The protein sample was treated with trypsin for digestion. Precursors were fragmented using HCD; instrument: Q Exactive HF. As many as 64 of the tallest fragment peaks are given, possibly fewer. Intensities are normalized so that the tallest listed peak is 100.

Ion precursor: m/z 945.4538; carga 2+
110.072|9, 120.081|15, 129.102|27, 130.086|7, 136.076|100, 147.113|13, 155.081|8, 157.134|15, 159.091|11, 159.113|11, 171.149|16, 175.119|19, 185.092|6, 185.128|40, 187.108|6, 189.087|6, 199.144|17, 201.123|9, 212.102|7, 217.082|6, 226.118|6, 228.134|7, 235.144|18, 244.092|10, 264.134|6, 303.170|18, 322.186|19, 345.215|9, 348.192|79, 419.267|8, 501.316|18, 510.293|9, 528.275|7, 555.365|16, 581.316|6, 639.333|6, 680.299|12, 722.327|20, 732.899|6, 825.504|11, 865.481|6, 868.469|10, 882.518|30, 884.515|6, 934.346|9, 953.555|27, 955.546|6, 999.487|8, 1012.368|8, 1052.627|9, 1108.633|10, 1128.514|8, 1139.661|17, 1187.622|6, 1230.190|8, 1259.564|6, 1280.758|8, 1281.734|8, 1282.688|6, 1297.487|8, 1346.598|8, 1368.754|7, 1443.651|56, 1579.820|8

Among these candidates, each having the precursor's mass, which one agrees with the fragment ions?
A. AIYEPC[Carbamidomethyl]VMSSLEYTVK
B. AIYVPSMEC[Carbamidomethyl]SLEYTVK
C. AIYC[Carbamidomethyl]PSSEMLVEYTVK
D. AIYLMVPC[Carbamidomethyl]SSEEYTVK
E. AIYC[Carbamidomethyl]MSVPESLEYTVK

B - AIYVPSMEC[Carbamidomethyl]SLEYTVK.

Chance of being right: 99%
Ions assigned: y1 147.113, y4 510.293, y5 639.333, y8 999.487, y9 1128.514, y10 1259.564, y11 1346.598, y12 1443.651, y12++ 722.327, b2 185.128, b3 348.192, y1-H2O 129.102, y1-NH3 130.086, a2 157.134, int. PS 185.092, int. SL 201.123, imm. Y 136.076